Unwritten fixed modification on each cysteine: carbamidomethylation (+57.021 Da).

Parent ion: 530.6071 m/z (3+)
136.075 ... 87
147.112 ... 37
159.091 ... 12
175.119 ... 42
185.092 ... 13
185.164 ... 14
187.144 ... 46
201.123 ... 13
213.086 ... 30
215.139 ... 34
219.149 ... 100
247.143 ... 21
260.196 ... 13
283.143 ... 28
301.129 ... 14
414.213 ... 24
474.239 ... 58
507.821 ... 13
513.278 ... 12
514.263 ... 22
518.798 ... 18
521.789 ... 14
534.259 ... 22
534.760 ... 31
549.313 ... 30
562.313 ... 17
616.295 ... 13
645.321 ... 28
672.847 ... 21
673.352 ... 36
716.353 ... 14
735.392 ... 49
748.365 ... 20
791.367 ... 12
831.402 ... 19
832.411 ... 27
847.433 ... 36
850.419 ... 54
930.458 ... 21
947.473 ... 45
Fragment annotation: {"147.112": "y1", "645.321": "y6", "716.353": "y7", "930.458": "y9", "534.259": "y10++", "247.143": "b2", "219.149": "a2", "414.213": "IYH internal", "513.278": "VIYH internal", "136.075": "imm Y"}
Peptide call: FVIYHVDAPGQESK - very likely, 90%
Modified residues: none
Molecular formula: C73H108N18O22
Precursor error: +6.9 ppm
Bonds covered: 6 of 13
Observed mass: 1588.799 Da
Order taken from the database: F1-V2, I3-Y4, V6-D7, P9-S13

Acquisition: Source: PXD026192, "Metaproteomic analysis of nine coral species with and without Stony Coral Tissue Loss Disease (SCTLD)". Peptides were produced with trypsin as the protease. What were the spectra measured on? Orbitrap Fusion Lumos.